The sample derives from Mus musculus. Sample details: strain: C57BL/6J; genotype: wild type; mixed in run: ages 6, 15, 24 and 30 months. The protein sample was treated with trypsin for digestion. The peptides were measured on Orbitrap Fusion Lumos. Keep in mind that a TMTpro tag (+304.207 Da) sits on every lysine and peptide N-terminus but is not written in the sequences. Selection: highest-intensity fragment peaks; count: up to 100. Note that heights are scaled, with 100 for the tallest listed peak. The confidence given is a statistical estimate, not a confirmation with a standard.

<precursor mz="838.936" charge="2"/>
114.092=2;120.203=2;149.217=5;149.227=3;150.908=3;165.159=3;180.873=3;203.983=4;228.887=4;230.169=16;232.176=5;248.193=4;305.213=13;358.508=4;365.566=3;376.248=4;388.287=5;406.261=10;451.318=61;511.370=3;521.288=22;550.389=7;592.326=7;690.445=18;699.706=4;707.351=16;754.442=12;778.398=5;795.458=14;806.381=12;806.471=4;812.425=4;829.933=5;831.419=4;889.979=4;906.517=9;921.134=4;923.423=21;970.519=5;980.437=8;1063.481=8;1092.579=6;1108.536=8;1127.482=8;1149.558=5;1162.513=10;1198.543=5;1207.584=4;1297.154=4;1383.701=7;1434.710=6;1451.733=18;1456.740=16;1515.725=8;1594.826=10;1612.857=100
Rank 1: TN[+0.9840]ADTDGM[+15.9949]VK (prob. 0.99)
Mods: deamidation on N2 and oxidation on M8
Elemental formula: C57[13C]14H119N13[15N]4O26S
Matched intensity: 41%
Bond coverage: 7 of 9
Protein: Dihydrolipoyl dehydrogenase, mitochondrial (Dld, O08749)
Marked peaks:
  451.32 y1
  550.39 y2
  754.44 y4
  970.52 y6
  406.26 b1
  521.29 b2
  592.33 b3
  707.35 b4
  923.42 b6
  1127.48 b8
  690.45 y4-CH4SO
  906.52 y6-CH4SO
  1092.58 y8-CH4SO
  1063.48 b8-CH4SO
  829.93 p-H2O^2+
  305.21 cleaved tag